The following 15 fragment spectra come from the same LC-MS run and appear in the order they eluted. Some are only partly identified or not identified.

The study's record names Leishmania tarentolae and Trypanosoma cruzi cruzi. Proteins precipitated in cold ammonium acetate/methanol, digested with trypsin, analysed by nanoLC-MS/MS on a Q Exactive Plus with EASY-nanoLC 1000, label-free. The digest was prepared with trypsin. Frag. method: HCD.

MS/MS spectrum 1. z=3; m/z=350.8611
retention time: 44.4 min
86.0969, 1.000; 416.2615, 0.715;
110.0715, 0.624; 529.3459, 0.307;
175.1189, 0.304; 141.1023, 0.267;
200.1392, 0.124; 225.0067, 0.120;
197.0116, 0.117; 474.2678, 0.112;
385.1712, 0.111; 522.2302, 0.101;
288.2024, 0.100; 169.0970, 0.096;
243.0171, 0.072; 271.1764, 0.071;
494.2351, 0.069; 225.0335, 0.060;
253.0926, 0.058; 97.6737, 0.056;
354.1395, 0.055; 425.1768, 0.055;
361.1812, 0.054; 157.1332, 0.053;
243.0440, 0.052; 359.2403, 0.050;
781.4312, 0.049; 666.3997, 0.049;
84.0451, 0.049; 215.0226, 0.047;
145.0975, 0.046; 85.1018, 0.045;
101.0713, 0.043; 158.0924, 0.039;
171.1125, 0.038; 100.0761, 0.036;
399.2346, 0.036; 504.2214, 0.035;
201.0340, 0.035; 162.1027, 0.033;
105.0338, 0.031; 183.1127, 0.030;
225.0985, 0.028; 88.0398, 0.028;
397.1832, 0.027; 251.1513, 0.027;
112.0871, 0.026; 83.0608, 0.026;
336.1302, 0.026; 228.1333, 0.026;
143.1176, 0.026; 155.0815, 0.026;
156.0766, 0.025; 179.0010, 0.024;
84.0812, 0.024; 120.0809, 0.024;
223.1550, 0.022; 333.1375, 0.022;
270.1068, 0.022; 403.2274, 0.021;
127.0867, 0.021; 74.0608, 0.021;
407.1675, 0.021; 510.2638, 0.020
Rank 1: PATDHLGAIR, probability 99%
Backbone bonds with an ion: 8 of 9
Observed mass: 1049.561 Da
Termini: one end was not made by the enzyme
Order taken from the database: P1-A2
Marked peaks: 74.0608 [imm(T)] | 86.0969 [imm(L/I)] | 88.0398 [imm(D)] | 110.0715 [imm(H)] | 112.0871 [imm(R-NH3)] | 141.1023 [a2+] | 143.1176 [internal LG-CO] | 158.0924 [y1-NH3+] | 169.0970 [b2+] | 171.1125 [internal LG] | 175.1189 [y1+] | 223.1550 [internal HL-CO] | 225.0985 [internal DH-CO] | 251.1513 [internal HL] | 253.0926 [internal DH] | 271.1764 [y2-NH3+] | 288.2024 [y2+] | 336.1302 [internal TDH-H2O] | 354.1395 [internal TDH] | 359.2403 [y3+] | 385.1712 [b4+] | 399.2346 [y4-NH3+] | 416.2615 [y4+] | 425.1768 [internal ATDH] | 494.2351 [a5+] | 504.2214 [b5-H2O+] | 522.2302 [b5+] | 529.3459 [y5+] | 666.3997 [y6+] | 781.4312 [y7+]

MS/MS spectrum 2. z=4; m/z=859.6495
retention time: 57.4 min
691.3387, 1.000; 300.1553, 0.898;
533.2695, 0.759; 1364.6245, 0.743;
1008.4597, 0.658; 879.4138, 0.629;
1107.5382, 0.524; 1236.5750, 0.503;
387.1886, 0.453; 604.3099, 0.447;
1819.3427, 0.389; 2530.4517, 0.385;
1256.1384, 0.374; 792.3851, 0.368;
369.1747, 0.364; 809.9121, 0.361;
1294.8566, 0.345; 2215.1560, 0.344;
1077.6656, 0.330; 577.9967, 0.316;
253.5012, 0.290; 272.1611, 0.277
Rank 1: ADLSSSNGSTSSAPQKGGAGTHAGAEVESTSASAAER via the M+2 peak, probability 85% / ADLSSSN(deam)GSTSSAPQKGGAGTHAGAEVESTSASAAER via the M+1 peak, probability 5%
Backbone bonds with an ion: 11 of 36
Observed mass: 3434.569 Da (M+2 peak)
Order taken from the database: A1-L3, S5-A23, G24-A25, S33-R37
Marked peaks under the best match: 272.1611 [a3+] | 300.1553 [b3+] | 369.1747 [b4-H2O+] | 387.1886 [b4+] | 533.2695 [y5+] | 604.3099 [y6+] | 691.3387 [y7+] | 792.3851 [y8+] | 879.4138 [y9+] | 1008.4597 [y10+] | 1107.5382 [y11+] | 1236.5750 [y12+] | 1364.6245 [y14+]

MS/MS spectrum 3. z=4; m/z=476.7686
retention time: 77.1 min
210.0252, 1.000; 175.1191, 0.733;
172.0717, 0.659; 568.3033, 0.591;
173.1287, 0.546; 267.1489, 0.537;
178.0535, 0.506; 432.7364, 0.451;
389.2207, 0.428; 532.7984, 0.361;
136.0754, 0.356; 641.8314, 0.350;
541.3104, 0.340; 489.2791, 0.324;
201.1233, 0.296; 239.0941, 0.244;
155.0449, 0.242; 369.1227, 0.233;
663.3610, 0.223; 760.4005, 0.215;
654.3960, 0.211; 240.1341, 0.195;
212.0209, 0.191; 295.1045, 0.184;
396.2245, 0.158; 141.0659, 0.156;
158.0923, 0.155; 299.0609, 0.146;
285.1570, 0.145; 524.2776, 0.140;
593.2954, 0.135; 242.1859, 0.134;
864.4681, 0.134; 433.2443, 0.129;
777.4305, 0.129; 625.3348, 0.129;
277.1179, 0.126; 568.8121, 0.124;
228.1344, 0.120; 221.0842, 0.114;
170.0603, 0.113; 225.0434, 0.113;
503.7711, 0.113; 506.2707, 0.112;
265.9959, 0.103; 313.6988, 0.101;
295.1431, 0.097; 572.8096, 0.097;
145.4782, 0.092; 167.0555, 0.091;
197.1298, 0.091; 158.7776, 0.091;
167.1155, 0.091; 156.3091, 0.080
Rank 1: GNLKQLNASLSPSVYRR via the M+1 peak, probability 99%
Backbone bonds with an ion: 9 of 16
Observed mass: 1903.045 Da (M+1 peak)
Order taken from the database: G1-N2, K4-Q5, N7-A8, P12-R16
Marked peaks: 136.0754 [imm(Y)] | 155.0449 [b2-NH3+] | 158.0923 [y1-NH3+] | 172.0717 [b2+] | 173.1287 [internal SL-CO] | 175.1191 [y1+] | 201.1233 [internal SL] | 228.1344 [internal NL] | 242.1859 [internal LK] | 267.1489 [b3-H2O+] | 285.1570 [b3+] | 389.2207 [y6++] | 396.2245 [b4-NH3+] | 432.7364 [y7++] | 489.2791 [y8++] | 506.2707 [internal SVYR] | 524.2776 [b5-NH3+] | 532.7984 [y9++] | 541.3104 [b5+] | 625.3348 [y11++] | 654.3960 [b6+] | 663.3610 [y5-NH3+] | 760.4005 [y6-NH3+] | 777.4305 [y6+] | 864.4681 [y7+]

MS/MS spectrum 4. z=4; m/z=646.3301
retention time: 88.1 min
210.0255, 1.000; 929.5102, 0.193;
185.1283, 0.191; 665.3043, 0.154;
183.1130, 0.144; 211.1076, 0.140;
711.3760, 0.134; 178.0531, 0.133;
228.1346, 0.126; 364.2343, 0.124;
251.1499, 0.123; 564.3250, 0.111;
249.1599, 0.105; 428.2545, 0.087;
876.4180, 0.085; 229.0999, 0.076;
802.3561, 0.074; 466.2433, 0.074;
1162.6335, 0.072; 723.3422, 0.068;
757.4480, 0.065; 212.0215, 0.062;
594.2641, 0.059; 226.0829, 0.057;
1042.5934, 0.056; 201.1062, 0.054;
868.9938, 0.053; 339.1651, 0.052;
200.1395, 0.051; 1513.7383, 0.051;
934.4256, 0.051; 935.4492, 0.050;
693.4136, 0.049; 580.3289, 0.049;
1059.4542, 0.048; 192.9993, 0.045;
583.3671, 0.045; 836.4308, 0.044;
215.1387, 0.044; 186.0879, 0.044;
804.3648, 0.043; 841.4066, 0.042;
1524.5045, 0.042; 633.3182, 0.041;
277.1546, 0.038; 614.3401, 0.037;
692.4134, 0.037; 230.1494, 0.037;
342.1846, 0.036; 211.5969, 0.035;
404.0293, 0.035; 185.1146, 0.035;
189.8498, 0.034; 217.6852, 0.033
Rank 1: LNQANGQLTKPMLLDAAHAC(cam)ATSR via the M+1 peak, probability 85% / LNQAN(deam)GQLTKPMLLDAAHAC(cam)ATSR, probability 5%
Backbone bonds with an ion: 6 of 23
Observed mass: 2581.291 Da (M+1 peak)
Order taken from the database: L1-N2, Q3-K10, P11-L14, D15-A17, C20-R24
Marked peaks under the best match: 200.1395 [a2+] | 211.1076 [b2-NH3+] | 228.1346 [b2+] | 339.1651 [b3-NH3+] | 594.2641 [y5+] | 665.3043 [y6+] | 802.3561 [y7+] | 1059.4542 [y10+] | 1513.7383 [y14+]

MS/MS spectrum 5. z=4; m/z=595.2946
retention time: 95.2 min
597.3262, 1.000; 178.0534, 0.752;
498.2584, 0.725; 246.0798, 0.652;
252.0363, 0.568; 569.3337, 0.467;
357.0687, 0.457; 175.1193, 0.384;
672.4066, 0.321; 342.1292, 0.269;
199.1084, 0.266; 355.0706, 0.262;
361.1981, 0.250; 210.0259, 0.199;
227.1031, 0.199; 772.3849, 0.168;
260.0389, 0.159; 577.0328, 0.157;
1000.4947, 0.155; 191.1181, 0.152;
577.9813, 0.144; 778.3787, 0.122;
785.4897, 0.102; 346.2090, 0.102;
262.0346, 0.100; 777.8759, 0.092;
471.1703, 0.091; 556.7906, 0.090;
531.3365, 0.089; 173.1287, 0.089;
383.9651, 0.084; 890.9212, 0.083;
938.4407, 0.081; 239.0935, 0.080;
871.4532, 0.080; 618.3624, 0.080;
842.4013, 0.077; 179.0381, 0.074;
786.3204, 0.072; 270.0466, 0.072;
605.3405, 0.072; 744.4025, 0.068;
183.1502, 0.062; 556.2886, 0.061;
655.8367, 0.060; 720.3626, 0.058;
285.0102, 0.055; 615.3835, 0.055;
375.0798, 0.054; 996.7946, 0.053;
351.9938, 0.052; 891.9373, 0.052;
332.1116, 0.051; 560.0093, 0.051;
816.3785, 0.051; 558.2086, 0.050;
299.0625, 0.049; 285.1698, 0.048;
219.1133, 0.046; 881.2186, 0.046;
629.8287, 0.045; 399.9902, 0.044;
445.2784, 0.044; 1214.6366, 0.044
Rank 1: GFRHVPEDESLDAYTESLRR via the M+1 peak, probability 90%
Backbone bonds with an ion: 9 of 19
Observed mass: 2377.149 Da (M+1 peak)
Order taken from the database: G1-R3, S10-E16, S17-R19
Marked peaks: 175.1193 [y1+] | 332.1116 [internal DES] | 342.1292 [internal PED] | 361.1981 [b3+] | 471.1703 [internal PEDE] | 498.2584 [b4+] | 531.3365 [y4+] | 558.2086 [internal PEDES] | 569.3337 [a5+] | 597.3262 [b5+] | 655.8367 [y11++] | 720.3626 [y12++] | 744.4025 [y6-NH3+] | 777.8759 [y13++] | 778.3787 [y13++ 13C] | 842.4013 [y14++] | 890.9212 [y15++] | 938.4407 [b8+]

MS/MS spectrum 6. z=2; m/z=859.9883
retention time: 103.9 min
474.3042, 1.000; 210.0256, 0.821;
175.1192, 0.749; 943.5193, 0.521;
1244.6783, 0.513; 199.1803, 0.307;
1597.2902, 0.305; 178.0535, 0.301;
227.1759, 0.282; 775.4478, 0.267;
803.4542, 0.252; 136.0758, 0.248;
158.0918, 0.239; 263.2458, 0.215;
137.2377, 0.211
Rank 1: LLSFGTRPVTGDLVSR via the M+1 peak, probability 90%
Backbone bonds with an ion: 4 of 15
Observed mass: 1717.962 Da (M+1 peak)
Order taken from the database: S3-R7, P8-D12, L13-S15
Marked peaks: 158.0918 [y1-NH3+] | 175.1192 [y1+] | 199.1803 [a2+] | 227.1759 [b2+] | 474.3042 [y4+] | 775.4478 [b7+] | 943.5193 [y9+]

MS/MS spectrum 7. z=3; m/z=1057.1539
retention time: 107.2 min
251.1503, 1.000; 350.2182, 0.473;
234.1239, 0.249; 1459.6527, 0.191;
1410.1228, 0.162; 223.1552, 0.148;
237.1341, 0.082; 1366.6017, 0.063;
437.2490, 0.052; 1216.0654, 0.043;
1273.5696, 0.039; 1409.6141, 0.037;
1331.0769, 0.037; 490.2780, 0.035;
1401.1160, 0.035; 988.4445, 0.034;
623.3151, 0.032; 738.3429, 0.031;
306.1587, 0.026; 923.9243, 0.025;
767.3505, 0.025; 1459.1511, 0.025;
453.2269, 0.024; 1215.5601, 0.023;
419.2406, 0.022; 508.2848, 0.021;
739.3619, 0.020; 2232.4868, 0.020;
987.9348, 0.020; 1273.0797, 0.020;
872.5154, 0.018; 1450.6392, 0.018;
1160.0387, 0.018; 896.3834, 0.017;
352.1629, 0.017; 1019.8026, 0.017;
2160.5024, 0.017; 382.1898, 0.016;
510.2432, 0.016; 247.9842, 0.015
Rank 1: LHVSADDIN(deam)LDEAEQQERAHEANEFMR via the M+1 peak, probability 40% / LHVSADDINLDEAEQQ(deam)ERAHEANEFMR via the M+1 peak, probability 20% / LHVSADDINLDEAEQ(deam)QERAHEANEFMR via the M+1 peak, probability 20% / LHVSADDINLDEAEQQERAHEANEFMR via the M+2 peak, probability 10%
Observed mass: 3168.440 Da (M+1 peak)
Marked peaks under the best match: 223.1552 [a2+] | 237.1341 [internal HV] | 251.1503 [b2+] | 306.1587 [y2+] | 350.2182 [b3+] | 419.2406 [b4-H2O+] | 437.2490 [b4+] | 453.2269 [y3+] | 490.2780 [b5-H2O+] | 508.2848 [b5+] | 623.3151 [b6+] | 738.3429 [b7+] | 767.3505 [y6+] | 896.3834 [y7+] | 987.9348 [y16++] | 988.4445 [y16++ 13C] | 1216.0654 [y20++] | 1273.5696 [y21++] | 1331.0769 [y22++] | 1366.6017 [y23++] | 1401.1160 [y24-H2O++] | 1410.1228 [y24++] | 1450.6392 [y25-H2O++] | 1459.6527 [y25++]

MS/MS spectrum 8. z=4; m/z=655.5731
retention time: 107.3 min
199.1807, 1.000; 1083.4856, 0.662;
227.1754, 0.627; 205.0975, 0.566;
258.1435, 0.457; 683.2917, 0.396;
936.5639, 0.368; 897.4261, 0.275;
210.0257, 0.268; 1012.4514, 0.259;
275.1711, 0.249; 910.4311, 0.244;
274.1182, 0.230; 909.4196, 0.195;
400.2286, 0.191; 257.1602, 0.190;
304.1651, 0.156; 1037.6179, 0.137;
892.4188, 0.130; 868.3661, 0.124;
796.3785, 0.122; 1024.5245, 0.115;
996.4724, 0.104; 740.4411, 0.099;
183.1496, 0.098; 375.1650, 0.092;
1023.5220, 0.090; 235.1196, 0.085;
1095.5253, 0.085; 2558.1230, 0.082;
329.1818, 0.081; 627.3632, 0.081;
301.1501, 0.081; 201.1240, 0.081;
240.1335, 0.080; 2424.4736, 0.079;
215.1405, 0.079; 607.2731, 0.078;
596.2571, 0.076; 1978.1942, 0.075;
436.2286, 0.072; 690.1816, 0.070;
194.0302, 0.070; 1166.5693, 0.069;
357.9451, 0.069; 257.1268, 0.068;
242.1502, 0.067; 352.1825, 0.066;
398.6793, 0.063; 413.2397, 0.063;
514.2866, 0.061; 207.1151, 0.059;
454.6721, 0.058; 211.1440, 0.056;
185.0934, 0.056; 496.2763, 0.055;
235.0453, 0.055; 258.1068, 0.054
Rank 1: FGVAGQQHWAELQAVKDEAYDQK via the M+1 peak, probability 90%
Backbone bonds with an ion: 8 of 22
Observed mass: 2618.263 Da (M+1 peak)
Order taken from the database: F1-G2, A4-H8, W9-Q13, D17-D21, Q22-K23
Marked peaks: 205.0975 [b2+] | 257.1602 [y2-H2O+] | 258.1435 [y2-NH3+] | 275.1711 [y2+] | 304.1651 [b3+] | 607.2731 [y5-NH3+] | 868.3661 [y7+] | 897.4261 [y15++] | 996.4724 [y8+] | 1095.5253 [y9+] | 1166.5693 [y10+]

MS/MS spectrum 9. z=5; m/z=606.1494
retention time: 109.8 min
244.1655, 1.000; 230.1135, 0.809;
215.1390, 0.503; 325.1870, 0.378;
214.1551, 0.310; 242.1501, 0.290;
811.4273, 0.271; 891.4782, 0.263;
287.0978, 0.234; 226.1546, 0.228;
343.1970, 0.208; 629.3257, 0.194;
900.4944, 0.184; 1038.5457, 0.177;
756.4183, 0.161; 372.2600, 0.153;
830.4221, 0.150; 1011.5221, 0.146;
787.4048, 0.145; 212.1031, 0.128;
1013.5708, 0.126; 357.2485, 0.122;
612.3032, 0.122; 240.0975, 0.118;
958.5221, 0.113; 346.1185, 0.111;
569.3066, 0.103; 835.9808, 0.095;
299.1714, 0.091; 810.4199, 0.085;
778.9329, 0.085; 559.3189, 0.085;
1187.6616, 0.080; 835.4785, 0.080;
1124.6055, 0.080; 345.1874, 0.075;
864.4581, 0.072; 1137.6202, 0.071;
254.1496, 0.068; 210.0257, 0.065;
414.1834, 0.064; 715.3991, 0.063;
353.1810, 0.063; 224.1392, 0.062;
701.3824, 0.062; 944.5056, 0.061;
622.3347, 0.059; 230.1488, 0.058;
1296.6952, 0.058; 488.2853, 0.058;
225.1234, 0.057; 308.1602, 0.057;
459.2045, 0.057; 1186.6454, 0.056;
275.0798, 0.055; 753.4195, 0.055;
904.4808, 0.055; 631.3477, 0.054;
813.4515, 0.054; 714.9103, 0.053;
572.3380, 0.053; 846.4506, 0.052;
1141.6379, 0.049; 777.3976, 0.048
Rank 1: ITQISTRPPTFLLQLQTKKEESQLPK via the M+2 peak, probability 90%
Backbone bonds with an ion: 12 of 25
Observed mass: 3025.711 Da (M+2 peak)
Order taken from the database: I1-T2, I4-L12, L15-Q16, T17-K18, S22-Q23, P25-K26
Marked peaks: 215.1390 [b2+] | 226.1546 [y2-H2O+] | 244.1655 [y2+] | 325.1870 [b3-H2O+] | 343.1970 [b3+] | 345.1874 [internal STR] | 357.2485 [y3+] | 572.3380 [y5+] | 701.3824 [y6+] | 714.9103 [y12++] | 778.9329 [y13++] | 830.4221 [y7+] | 835.4785 [y14++] | 835.9808 [y14++ 13C] | 958.5221 [y8+] | 1187.6616 [y10+]

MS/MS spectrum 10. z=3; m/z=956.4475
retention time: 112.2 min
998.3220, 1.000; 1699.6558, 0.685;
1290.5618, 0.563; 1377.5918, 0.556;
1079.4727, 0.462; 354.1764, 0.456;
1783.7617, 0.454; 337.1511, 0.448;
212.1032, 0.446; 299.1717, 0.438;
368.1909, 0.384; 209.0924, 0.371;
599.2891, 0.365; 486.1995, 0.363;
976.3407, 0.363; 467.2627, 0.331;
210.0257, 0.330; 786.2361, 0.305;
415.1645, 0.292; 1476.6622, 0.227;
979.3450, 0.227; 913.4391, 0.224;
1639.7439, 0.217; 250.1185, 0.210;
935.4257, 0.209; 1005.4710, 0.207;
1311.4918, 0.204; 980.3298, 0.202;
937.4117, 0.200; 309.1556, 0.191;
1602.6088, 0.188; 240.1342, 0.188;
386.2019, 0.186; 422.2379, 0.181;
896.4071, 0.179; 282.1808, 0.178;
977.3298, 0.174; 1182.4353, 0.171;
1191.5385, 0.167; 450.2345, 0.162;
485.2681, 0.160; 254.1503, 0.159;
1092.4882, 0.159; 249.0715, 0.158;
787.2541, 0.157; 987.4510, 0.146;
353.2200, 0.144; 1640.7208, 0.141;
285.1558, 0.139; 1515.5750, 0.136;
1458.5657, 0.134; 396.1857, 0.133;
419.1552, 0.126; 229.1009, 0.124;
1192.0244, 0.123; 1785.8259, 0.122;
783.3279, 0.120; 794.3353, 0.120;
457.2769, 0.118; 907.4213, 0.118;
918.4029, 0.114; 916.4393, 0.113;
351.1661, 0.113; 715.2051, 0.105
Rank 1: GQISVPMGEAIGSYVSPNPSTC(cam)DDEKK via the M+1 peak, probability 90%
Backbone bonds with an ion: 10 of 26
Observed mass: 2866.321 Da (M+1 peak)
Order taken from the database: G1-I3, P6-I11, G12-S13, P17-N18, P19-T21, C22-K27
Marked peaks: 299.1717 [b3+] | 309.1556 [internal PNP] | 368.1909 [b4-H2O+] | 386.2019 [b4+] | 396.1857 [internal SPNP] | 415.1645 [internal PMGE] | 457.2769 [a5+] | 467.2627 [b5-H2O+] | 485.2681 [b5+] | 486.1995 [internal PMGEA] | 599.2891 [internal PMGEAI] | 794.3353 [y6+] | 1079.4727 [y9+] | 1191.5385 [y22++] | 1290.5618 [y11+] | 1377.5918 [y12+] | 1476.6622 [y13+] | 1639.7439 [y14+] | 1783.7617 [y16+]

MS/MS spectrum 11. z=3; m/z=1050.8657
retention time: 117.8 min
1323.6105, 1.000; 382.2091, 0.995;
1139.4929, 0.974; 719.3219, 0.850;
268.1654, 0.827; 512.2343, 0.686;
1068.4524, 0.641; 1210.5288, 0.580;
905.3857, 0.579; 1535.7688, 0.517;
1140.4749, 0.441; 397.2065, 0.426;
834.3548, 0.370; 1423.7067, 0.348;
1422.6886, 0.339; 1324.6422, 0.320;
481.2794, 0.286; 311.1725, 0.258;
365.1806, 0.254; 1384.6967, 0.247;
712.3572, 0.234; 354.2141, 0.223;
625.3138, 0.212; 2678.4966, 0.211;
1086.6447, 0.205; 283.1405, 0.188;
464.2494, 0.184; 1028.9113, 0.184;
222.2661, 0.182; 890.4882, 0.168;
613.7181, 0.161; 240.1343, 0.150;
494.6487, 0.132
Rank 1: VNPAVEDLSPAQQHKLVLAAYADAC(cam)QQGR via the M+1 peak, probability 90%
Backbone bonds with an ion: 12 of 28
Observed mass: 3149.575 Da (M+1 peak)
Order taken from the database: V1-P3, E6-K15, A24-R29
Marked peaks: 268.1654 [internal PAV] | 283.1405 [internal NPA] | 311.1725 [b3+] | 354.2141 [a4+] | 365.1806 [b4-NH3+] | 382.2091 [b4+] | 397.2065 [internal PAVE] | 464.2494 [b5-NH3+] | 481.2794 [b5+] | 512.2343 [internal PAVED] | 719.3219 [y6+] | 834.3548 [y7+] | 905.3857 [y8+] | 1068.4524 [y9+] | 1139.4929 [y10+] | 1210.5288 [y11+] | 1323.6105 [y12+] | 1384.6967 [y25++] | 1422.6886 [y13+] | 1535.7688 [y14+]

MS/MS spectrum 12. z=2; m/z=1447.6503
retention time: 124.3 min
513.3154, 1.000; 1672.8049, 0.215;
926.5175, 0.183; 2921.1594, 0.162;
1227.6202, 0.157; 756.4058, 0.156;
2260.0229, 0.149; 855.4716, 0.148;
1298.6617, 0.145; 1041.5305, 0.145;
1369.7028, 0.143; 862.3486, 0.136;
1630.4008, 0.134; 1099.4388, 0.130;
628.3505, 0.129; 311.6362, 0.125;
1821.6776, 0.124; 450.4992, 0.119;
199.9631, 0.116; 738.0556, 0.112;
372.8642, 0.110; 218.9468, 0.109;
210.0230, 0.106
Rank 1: SNASGSMPSTSDVSSEAAWDAVQDPQLR via the M+1 peak, probability 90%
Backbone bonds with an ion: 10 of 27
Observed mass: 2893.286 Da (M+1 peak)
Order taken from the database: S1-V13, S14-E16, P25-R28
Marked peaks: 513.3154 [y4+] | 628.3505 [y5+] | 756.4058 [y6+] | 855.4716 [y7+] | 926.5175 [y8+] | 1041.5305 [y9+] | 1227.6202 [y10+] | 1298.6617 [y11+] | 1369.7028 [y12+] | 1672.8049 [y15+]

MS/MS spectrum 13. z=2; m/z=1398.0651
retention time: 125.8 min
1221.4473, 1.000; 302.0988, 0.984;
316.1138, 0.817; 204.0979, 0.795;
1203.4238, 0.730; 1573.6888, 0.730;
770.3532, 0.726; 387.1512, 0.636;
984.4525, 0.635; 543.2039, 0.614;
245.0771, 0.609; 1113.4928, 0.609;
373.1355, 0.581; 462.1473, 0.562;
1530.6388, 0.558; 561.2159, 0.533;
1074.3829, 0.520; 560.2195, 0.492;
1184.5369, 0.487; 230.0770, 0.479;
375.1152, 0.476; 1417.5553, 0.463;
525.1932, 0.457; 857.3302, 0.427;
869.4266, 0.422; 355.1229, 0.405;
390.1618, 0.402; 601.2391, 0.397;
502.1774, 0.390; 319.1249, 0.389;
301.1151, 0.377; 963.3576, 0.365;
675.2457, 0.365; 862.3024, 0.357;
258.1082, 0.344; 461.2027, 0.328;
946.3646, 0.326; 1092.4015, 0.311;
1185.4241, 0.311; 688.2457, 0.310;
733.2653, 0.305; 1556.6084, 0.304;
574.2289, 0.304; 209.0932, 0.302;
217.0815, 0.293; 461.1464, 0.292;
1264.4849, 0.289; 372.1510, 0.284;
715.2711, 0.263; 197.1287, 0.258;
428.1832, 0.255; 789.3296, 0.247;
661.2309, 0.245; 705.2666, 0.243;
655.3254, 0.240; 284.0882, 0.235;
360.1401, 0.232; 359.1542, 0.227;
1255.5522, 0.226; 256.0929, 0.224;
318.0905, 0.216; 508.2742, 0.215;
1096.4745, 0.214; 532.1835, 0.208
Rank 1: GSDDSVGDETEEPVLSEEDVDEAADNA via the M+1 peak, probability 99%
Backbone bonds with an ion: 15 of 26
Observed mass: 2794.116 Da (M+1 peak)
Order taken from the database: G1-D4, G7-D8, P13-V14, S16-V20, D21-E22, N26-A27
Marked peaks: 197.1287 [internal PV] | 204.0979 [y2+] | 217.0815 [internal SE] | 230.0770 [internal DN] | 245.0771 [internal DE] | 258.1082 [internal AAD] | 301.1151 [y3-H2O+] | 302.0988 [y3-NH3+] | 316.1138 [internal DEA] | 319.1249 [y3+] | 359.1542 [internal DSVG] | 360.1401 [internal ETE] | 372.1510 [y4-H2O+] | 373.1355 [y4-NH3+] | 375.1152 [b4+] | 387.1512 [internal DEAA] | 390.1618 [y4+] | 461.2027 [y5+] | 462.1473 [b5+] | 543.2039 [b6-H2O+] | 561.2159 [b6+] | 688.2457 [y7-NH3+] | 705.2666 [y7+] | 733.2653 [b8+] | 862.3024 [b9+] | 963.3576 [b10+] | 1074.3829 [b11-H2O+] | 1092.4015 [b11+] | 1203.4238 [b12-H2O+] | 1221.4473 [b12+] | 1264.4849 [y12+] | 1417.5553 [b14+] | 1530.6388 [b15+] | 1573.6888 [y15+]

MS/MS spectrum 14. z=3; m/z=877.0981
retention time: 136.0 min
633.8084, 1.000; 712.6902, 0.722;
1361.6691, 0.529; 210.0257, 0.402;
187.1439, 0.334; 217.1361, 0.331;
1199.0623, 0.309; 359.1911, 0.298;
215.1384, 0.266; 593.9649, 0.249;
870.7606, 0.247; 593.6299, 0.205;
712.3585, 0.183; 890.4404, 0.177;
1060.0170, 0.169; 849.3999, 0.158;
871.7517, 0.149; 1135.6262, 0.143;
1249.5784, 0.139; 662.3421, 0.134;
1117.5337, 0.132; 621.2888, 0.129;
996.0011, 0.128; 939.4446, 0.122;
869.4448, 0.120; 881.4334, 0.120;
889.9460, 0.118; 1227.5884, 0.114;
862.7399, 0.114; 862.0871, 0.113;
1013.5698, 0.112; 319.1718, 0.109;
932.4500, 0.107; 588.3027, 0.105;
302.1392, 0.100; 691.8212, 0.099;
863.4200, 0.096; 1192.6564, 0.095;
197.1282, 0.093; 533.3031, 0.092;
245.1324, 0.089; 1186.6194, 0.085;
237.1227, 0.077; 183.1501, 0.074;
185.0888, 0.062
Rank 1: LTYDQLDQLRDWMMRETISGR via the M+2 peak, probability 90%
Backbone bonds with an ion: 7 of 20
Observed mass: 2628.272 Da (M+2 peak)
Order taken from the database: L1-T2, Y3-Q5, L6-D7, Q8-D11, W12-R15, T17-I18, S19-R21
Marked peaks: 187.1439 [a2+] | 197.1282 [b2-H2O+] | 215.1384 [b2+] | 319.1718 [y3+] | 359.1911 [internal TISG] | 533.3031 [y5+] | 621.2888 [b5+] | 633.8084 [y10++] | 662.3421 [y6+] | 849.3999 [b7+] | 870.7606 [prec-NH3+++] | 881.4334 [y14-NH3++] | 889.9460 [y14++] | 890.4404 [y14++ 13C] | 1249.5784 [y10-NH3+] | 1361.6691 [b11+]

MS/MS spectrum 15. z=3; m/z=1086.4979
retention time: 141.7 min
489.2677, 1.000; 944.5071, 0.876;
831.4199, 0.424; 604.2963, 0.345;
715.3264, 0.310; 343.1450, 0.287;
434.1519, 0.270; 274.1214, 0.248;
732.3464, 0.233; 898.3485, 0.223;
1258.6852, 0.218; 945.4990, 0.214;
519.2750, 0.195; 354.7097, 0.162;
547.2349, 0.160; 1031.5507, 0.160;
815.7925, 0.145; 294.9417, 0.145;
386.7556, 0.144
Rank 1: LC(cam)C(cam)IYGMGM(ox)QGTFDEAFSNIIVQDPSTGK via the M+2 peak, probability 50% / LC(cam)C(cam)IYGM(ox)GMQGTFDEAFSNIIVQDPSTGK via the M+2 peak, probability 35% / other, probability 15%
Observed mass: 3256.472 Da (M+2 peak)
Marked peaks under the best match: 274.1214 [b2+] | 434.1519 [b3+] | 489.2677 [y5+] | 547.2349 [b4+] | 604.2963 [y6+] | 715.3264 [y7-NH3+] | 732.3464 [y7+] | 831.4199 [y8+] | 898.3485 [b7+] | 944.5071 [y9+] | 1258.6852 [y12+]